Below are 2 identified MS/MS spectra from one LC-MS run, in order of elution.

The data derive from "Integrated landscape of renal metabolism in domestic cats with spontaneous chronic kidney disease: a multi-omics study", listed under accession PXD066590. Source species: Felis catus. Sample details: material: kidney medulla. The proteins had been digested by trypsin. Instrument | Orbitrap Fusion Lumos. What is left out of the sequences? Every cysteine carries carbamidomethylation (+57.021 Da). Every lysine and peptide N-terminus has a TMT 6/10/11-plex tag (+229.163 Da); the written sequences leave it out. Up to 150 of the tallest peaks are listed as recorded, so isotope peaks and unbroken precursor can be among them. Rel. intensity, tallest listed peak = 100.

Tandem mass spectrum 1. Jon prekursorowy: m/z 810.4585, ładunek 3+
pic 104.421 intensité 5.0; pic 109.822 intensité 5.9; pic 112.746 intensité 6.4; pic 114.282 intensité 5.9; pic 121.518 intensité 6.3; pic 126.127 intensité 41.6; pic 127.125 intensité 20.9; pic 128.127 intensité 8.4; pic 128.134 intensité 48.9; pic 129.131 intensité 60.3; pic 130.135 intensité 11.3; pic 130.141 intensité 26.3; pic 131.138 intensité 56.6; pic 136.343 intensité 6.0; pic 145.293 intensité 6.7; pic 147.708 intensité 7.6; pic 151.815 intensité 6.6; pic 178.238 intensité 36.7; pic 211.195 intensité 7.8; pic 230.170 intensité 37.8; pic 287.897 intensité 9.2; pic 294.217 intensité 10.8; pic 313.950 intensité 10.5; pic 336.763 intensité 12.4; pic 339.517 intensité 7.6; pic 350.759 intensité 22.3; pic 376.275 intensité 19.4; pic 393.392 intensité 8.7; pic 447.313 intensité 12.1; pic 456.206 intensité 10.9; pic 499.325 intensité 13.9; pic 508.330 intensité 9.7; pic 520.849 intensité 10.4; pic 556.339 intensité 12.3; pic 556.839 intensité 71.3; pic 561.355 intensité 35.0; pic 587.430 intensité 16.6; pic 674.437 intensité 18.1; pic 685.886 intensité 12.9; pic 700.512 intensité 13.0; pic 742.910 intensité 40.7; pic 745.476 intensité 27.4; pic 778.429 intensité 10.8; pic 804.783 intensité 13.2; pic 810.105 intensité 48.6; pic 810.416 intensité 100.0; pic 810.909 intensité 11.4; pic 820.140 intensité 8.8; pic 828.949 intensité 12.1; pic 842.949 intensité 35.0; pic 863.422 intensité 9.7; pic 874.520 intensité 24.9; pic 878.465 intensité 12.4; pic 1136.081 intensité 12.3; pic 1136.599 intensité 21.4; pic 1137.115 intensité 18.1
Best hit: KLPAEN[+0.9840]GSNNAEALNAK [strong, 95%]
Calculated monoisotopic mass: 2428.3530 Da
Ion assignments:
y1: 376.275
y2: 447.313
y3: 561.355
y4: 674.437
y5: 745.476
y6: 874.520
b1: 587.430
b1^2+: 294.217
b2: 700.512
b2^2+: 350.759
b5^2+: 499.325
b6^2+: 556.839
b9^2+: 685.886
b10^2+: 742.910
b11^2+: 778.429
b12^2+: 842.949
b13^2+: 878.465
precursor-NH3^3+: 804.783
intact tag: 230.170
tag reporter: 126.127
tag reporter: 127.125
tag reporter: 128.127
tag reporter: 128.134
tag reporter: 129.131
tag reporter: 130.135
tag reporter: 130.141
tag reporter: 131.138

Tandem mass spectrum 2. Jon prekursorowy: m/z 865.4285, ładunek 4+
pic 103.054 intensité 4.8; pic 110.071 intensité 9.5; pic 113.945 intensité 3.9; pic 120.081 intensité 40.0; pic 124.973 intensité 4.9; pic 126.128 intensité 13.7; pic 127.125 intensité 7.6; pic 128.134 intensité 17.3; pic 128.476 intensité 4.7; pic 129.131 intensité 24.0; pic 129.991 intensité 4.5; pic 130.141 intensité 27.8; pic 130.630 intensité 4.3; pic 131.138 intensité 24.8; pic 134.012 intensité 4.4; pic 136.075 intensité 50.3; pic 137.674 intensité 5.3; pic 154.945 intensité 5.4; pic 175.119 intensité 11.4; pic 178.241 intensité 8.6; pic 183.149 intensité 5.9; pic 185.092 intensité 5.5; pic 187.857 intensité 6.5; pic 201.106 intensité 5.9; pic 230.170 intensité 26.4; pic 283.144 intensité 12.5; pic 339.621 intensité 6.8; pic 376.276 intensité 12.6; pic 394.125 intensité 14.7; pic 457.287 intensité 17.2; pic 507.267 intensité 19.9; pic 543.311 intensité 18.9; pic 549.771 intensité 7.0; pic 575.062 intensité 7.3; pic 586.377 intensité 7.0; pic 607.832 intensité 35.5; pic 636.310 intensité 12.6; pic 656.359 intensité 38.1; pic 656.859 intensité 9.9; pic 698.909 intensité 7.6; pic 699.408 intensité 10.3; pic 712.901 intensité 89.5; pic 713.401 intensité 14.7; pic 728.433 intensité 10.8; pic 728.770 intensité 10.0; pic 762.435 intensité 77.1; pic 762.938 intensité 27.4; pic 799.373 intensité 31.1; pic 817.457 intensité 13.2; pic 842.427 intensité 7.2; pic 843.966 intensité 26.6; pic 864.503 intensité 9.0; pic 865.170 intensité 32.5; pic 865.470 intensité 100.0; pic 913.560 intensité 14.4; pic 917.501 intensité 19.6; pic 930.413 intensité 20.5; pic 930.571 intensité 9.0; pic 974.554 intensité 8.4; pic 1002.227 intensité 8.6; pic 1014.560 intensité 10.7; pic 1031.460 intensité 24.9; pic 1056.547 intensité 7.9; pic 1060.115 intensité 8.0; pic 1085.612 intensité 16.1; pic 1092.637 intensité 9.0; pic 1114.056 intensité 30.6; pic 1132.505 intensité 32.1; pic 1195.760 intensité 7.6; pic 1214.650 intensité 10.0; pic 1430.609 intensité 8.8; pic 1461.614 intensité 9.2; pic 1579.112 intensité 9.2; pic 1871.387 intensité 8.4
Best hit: RSVLLDGDEPLVYFYDDVTTMYEGFQR isolated at M+1 [very strong, 99%]
Calculated monoisotopic mass: 3456.6751 Da
Ion assignments:
y1: 175.119
y4: 507.267
y5: 636.310
y6: 799.373
y7: 930.413
y8: 1031.460
y9: 1132.505
b6: 913.560
b6^2+: 457.287
b8: 1085.612
b8^2+: 543.311
b9: 1214.650
b9^2+: 607.832
b10^2+: 656.359
b11^2+: 712.901
b12^2+: 762.435
b13^2+: 843.966
b14^2+: 917.501
b16^2+: 1056.547
b17^2+: 1114.056
precursor^4+: 865.170
internal YDD: 394.125
imm. F: 120.081
imm. Y: 136.075
intact tag: 230.170
tag reporter: 126.128
tag reporter: 127.125
tag reporter: 128.134
tag reporter: 129.131
tag reporter: 130.141
tag reporter: 131.138
b10^2+ isotope: 656.859
b11^2+ isotope: 713.401
b12^2+ isotope: 762.938